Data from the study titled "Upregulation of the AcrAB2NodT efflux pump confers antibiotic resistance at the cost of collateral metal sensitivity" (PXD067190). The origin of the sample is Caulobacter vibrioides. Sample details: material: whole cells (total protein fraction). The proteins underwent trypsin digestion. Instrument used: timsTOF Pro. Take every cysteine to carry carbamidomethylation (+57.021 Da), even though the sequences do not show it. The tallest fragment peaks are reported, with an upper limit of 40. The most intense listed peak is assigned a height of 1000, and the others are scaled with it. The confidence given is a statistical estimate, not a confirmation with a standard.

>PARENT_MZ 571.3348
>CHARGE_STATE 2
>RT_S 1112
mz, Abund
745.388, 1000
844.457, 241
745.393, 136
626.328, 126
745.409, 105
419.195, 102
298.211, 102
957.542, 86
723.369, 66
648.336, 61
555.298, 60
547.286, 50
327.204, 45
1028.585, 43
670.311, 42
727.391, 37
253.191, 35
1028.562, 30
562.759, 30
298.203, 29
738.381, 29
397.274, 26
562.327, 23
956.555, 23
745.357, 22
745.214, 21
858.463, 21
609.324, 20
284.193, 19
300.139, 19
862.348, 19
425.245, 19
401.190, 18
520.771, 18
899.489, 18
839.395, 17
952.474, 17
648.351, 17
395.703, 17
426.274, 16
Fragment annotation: 419.195 = y(4), 547.286 = y(5) +K, 648.336 = y(6) +T, 745.393 = y(7) +P, 844.457 = y(8) +V, 957.542 = y(9) +I, 1028.585 = y(10) +A, 298.211 = b(3) +IAI, 397.274 = b(4) +V, 401.190 = y(4)-H2O, 562.327 = p-H2O++, 300.139 = int(PMA), 327.204 = int(PTK), 555.298 = int(PTKPM), 626.328 = int(PTKPMA)
Candidate peptides:
1. IAIVPTKPMAT (0.99)
Formula: C52H92N12O14S
Calculated monoisotopic mass: 1140.6577 Da
Precursor error: -2.3 ppm
Matched intensity: 40%
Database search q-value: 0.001
Measured neutral mass: 1140.655 Da
Order taken from the database: P8-T11